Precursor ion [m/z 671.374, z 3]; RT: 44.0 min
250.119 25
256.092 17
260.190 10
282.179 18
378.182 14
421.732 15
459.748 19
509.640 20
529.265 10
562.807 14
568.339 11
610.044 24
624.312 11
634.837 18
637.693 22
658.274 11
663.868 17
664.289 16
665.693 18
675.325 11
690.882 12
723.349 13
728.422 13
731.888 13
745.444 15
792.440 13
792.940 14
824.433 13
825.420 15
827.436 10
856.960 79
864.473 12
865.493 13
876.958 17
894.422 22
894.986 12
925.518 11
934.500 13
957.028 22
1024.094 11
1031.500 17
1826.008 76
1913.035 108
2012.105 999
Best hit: VSLEEKRPQAELTAEALK
Match confidence: secure
Not ruled out: none close
Modifications: none
Molecular formula: C87H150N24O30
Bond coverage: 9 of 17
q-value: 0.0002
From protein: Beta-glucosidase (SAMN05444388_104196, A0A1M5MJ83)
Location: 448-465
Marked peaks:
250.119 25 unassigned
256.092 17 unassigned
260.190 10 unassigned
282.179 18 b3-H2O
378.182 14 unassigned
421.732 15 b7++
459.748 19 unassigned
509.640 20 unassigned
529.265 10 unassigned
562.807 14 unassigned
568.339 11 unassigned
610.044 24 unassigned
624.312 11 unassigned
634.837 18 unassigned
637.693 22 unassigned
658.274 11 unassigned
663.868 17 y12++
664.289 16 unassigned
665.693 18 precursor-NH3+++
675.325 11 unassigned
690.882 12 b12++
723.349 13 unassigned
728.422 13 y7-NH3
731.888 13 unassigned
745.444 15 y7
792.440 13 y14++
792.940 14 y14++ 13C
824.433 13 unassigned
825.420 15 unassigned
827.436 10 unassigned
856.960 79 y15++
864.473 12 unassigned
865.493 13 unassigned
876.958 17 b16++
894.422 22 unassigned
894.986 12 unassigned
925.518 11 unassigned
934.500 13 unassigned
957.028 22 y17++
1024.094 11 unassigned
1031.500 17 unassigned
1826.008 76 y16
1913.035 108 y17
2012.105 999 precursor

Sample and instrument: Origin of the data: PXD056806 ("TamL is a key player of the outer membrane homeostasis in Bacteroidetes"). Taxonomy: Flavobacterium johnsoniae. The sample: medium: CYE medium. The digestion used trypsin. The spectra were recorded on timsTOF Pro.